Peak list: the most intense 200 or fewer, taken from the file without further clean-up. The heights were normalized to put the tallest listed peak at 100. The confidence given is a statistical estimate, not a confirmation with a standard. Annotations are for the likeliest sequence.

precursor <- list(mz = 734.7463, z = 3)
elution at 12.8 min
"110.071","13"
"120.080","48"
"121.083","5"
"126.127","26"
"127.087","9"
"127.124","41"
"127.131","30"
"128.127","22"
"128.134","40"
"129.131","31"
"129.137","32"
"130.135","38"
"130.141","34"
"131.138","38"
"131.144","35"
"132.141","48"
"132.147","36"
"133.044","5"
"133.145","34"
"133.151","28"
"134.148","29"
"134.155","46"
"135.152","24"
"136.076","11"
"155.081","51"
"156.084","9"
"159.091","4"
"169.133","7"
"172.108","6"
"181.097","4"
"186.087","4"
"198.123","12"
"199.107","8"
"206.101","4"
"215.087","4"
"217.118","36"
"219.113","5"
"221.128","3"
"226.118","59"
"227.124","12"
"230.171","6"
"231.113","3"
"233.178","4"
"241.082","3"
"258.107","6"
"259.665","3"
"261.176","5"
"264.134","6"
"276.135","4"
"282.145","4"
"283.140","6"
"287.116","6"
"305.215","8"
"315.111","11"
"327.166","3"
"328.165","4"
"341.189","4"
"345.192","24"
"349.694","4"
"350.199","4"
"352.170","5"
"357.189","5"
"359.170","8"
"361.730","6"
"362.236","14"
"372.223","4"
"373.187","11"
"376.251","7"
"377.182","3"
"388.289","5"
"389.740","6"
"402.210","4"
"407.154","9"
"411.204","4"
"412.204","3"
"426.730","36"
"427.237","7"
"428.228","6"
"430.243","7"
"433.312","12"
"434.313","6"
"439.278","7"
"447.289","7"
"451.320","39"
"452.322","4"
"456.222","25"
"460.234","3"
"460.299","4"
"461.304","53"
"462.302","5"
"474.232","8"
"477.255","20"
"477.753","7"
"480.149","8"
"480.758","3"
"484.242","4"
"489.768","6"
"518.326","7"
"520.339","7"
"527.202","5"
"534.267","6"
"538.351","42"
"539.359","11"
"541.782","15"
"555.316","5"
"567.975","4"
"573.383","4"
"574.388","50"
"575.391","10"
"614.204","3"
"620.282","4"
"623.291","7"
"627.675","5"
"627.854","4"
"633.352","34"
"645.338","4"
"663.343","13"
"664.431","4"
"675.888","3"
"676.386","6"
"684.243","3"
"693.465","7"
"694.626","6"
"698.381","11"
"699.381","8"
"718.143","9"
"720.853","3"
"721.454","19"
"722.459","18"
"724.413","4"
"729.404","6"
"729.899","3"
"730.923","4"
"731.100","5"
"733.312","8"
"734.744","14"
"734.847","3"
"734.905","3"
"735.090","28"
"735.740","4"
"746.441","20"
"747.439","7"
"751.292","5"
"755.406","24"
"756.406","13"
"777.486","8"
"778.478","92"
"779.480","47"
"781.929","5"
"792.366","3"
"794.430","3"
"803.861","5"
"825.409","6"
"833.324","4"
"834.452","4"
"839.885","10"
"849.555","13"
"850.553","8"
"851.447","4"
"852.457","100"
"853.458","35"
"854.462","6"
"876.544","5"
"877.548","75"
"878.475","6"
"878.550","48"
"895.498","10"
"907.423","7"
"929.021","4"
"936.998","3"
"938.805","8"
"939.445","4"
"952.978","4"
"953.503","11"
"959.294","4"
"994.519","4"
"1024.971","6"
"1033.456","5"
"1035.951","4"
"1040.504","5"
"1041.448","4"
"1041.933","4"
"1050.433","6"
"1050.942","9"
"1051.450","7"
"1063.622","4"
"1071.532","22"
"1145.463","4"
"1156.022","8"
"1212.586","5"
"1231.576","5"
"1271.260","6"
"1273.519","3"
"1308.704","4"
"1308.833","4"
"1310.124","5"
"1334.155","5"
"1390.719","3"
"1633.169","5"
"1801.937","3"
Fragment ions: 451.320 -> y1; 538.351 -> y2; 698.381 -> y3; 349.694 -> y3^2+; 755.406 -> y4; 852.457 -> y5; 426.730 -> y5^2+; 953.503 -> y6; 477.255 -> y6^2+; 663.343 -> y10^2+; 362.236 -> b1; 461.304 -> b2; 574.388 -> b3; 721.454 -> b4; 778.478 -> b5; 877.548 -> b6; 520.339 -> y2-H2O; 834.452 -> y5-H2O; 541.782 -> y7-H2O^2+; 433.312 -> a2; 693.465 -> a4; 849.555 -> a6; 734.744 -> parent^3+; 127.087 -> internal-PG-CO; 155.081 -> internal-PG; 181.097 -> internal-TP-H2O; 199.107 -> internal-TP; 219.113 -> internal-AF; 226.118 -> internal-PGA; 276.135 -> internal-GAF; 315.111 -> internal-PGC(cam); 373.187 -> internal-PGAF; 377.182 -> internal-GAFT; 474.232 -> internal-PGAFT; 120.080 -> immonium F; 133.044 -> immonium C(cam); 305.215 -> cleaved tag; 126.127 -> reporter ion; 127.124 -> reporter ion; 127.131 -> reporter ion; 128.127 -> reporter ion; 128.134 -> reporter ion; 129.131 -> reporter ion; 129.137 -> reporter ion; 130.135 -> reporter ion; 130.141 -> reporter ion; 131.138 -> reporter ion; 131.144 -> reporter ion; 132.141 -> reporter ion; 132.147 -> reporter ion; 133.145 -> reporter ion; 133.151 -> reporter ion; 134.148 -> reporter ion; 134.155 -> reporter ion; 135.152 -> reporter ion; 121.083 -> immonium F iso1; 156.084 -> internal-PG iso1; 227.124 -> internal-PGA iso1; 350.199 -> y3^2+ iso1; 434.313 -> a2 iso1; 452.322 -> y1 iso1; 477.753 -> y6^2+ iso1; 539.359 -> y2 iso1; 575.391 -> b3 iso1; 699.381 -> y3 iso1; 756.406 -> y4 iso1; 779.480 -> b5 iso1; 850.553 -> a6 iso1; 853.458 -> y5 iso1; 854.462 -> y5 iso2; 878.550 -> b6 iso1
Top candidate: (tmtpro)-GVLFGVPGAFTPGC(cam)SK(tmtpro) - 99%
Calculated monoisotopic mass: 2201.2164 Da
Matched intensity: 68%
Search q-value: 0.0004
Source protein: Peroxiredoxin-5, mitochondrial (PRDX5, P30044)
Residues: 87-102
Organism: Homo sapiens
Measured neutral mass: 2201.217 Da
Order not shown by the fragments: P7-F10

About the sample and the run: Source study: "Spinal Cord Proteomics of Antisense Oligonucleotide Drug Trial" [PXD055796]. The sample originates from Homo sapiens. Sample conditions: run type: fraction series; material: spinal cord tissue; extract: high-pH reversed-phase peptide fraction; fraction: 57. Protease for the digest: trypsin. Instrument used: Orbitrap Astral. Fragmentation used: HCD.